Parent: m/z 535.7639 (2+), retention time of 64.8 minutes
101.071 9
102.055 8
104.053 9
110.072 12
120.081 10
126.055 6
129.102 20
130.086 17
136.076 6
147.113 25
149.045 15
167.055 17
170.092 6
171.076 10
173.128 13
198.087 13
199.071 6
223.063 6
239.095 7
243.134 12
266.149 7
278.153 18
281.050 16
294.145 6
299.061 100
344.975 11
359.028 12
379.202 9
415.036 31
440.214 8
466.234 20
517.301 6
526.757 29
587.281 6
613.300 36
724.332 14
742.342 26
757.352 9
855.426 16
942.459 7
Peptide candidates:
1. QSLEFSTMK	firm, 99%
PTMs: none | Formula: C46H75N11O16S | Bonds covered: 8 of 8 | Protein: A-kinase anchor protein 4 (AKAP4, Q5JQC9) | Position in protein: 463-471 | Protein's organism: Homo sapiens | Observed mass: 1069.513 Da | Order not fixed by the main ion series: none
Ion assignments: {"101.071": "a1", "102.055": "imm E", "104.053": "imm M", "120.081": "imm F", "129.102": "y1-H2O", "130.086": "y1-NH3", "147.113": "y1", "198.087": "b2-H2O", "199.071": "b2-NH3", "243.134": "int. LE", "278.153": "y2", "379.202": "y3", "440.214": "b4-H2O", "466.234": "y4", "526.757": "precursor-H2O++", "587.281": "b5-H2O", "613.300": "y5", "724.332": "y6-H2O", "742.342": "y6", "855.426": "y7", "942.459": "y8"}

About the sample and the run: The sample was obtained from Homo sapiens. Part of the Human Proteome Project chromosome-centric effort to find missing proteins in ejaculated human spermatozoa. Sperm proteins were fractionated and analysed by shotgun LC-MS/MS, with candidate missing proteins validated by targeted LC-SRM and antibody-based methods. Recorded for this sample: material: ejaculated spermatozoa. Frag. method: HCD.